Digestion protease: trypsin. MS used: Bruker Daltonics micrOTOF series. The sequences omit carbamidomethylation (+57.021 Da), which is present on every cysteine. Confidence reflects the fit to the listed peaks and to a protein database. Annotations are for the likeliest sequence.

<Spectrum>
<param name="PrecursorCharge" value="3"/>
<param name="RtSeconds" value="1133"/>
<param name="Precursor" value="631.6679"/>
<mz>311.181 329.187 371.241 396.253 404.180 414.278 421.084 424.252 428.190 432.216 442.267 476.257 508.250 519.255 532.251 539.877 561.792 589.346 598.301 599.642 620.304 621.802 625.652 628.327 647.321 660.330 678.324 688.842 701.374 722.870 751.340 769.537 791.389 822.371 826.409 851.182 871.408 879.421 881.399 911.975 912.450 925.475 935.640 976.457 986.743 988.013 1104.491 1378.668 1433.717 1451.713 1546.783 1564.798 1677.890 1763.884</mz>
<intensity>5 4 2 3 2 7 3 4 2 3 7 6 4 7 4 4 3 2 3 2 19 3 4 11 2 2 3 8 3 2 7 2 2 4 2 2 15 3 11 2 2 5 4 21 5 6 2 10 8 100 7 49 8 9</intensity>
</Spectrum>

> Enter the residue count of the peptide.
Peptide length = 19 residues.

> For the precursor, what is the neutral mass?
1891.982 Da = 3 × (m/z − 1.00728).

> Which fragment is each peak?
432.216 y4
519.255 y5
620.304 y6
751.340 y7
822.371 y8
976.457 y10
1451.713 y14
1564.798 y15
1677.890 y16
329.187 b4
442.267 b5
1433.717 y14-H2O
1546.783 y15-H2O
424.252 b5-H2O
628.327 b13-H2O++
722.870 b15-NH3++
625.652 precursor-H2O+++

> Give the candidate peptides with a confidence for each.
1) AGSILPLHQPGAMTSADAR (confidence 99%)

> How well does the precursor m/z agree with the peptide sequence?
Theoretical m/z = 631.6598, thus error = +12.9 ppm.